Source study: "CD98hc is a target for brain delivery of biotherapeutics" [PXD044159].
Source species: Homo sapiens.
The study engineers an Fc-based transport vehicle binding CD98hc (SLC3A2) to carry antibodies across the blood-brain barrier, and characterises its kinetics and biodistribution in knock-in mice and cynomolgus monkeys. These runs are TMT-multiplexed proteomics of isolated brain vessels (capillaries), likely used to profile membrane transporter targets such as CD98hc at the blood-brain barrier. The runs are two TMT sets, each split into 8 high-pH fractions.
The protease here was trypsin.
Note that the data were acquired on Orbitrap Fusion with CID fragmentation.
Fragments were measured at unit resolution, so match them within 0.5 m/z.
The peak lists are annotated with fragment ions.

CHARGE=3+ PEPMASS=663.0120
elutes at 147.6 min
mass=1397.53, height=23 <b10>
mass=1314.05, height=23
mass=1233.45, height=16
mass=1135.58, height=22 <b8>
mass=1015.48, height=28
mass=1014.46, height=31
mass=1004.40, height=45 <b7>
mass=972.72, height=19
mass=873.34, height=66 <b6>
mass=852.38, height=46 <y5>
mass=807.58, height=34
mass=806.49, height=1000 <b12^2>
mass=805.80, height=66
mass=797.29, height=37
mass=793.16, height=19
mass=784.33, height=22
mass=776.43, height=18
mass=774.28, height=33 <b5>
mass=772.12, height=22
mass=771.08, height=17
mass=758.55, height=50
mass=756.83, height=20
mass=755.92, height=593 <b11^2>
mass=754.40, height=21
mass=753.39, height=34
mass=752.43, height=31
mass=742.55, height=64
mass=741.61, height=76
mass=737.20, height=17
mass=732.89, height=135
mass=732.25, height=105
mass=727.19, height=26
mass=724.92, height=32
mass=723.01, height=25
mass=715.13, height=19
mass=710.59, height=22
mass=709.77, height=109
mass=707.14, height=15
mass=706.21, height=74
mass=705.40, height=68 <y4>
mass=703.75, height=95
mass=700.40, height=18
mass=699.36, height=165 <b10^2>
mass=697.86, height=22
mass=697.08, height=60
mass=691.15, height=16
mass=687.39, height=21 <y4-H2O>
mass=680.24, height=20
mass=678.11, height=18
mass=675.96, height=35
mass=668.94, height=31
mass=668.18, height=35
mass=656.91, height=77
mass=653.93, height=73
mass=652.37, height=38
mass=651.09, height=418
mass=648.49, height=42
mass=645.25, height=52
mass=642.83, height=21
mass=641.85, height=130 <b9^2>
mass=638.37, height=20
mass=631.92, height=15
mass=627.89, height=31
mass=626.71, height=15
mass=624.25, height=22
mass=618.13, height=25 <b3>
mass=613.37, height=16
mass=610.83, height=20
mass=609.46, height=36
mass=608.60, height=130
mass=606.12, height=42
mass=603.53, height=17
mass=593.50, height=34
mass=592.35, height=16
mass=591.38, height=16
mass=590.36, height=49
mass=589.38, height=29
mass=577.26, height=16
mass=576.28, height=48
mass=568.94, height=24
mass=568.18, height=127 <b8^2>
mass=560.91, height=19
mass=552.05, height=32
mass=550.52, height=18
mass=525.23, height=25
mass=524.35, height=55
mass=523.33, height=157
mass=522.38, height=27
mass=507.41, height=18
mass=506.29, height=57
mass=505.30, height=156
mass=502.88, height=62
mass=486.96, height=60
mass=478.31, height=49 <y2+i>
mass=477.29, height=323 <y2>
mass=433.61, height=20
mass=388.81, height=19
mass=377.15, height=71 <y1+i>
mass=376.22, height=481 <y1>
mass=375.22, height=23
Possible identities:
1. (tmt)-NC(cam)NGVVMMFDITK(tmt) 99%
Modifications: a TMT 6/10/11-plex tag on the N-terminus, carbamidomethylation on C2 and a TMT 6/10/11-plex tag on K13
Molecular formula: C80[13C]8H145N19[15N]2O24S3
Calculated monoisotopic mass: 1986.0143 Da
Explained intensity: 47%
Bond coverage: 9 of 12
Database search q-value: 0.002
Species: Homo sapiens
Measured neutral mass: 1986.014 Da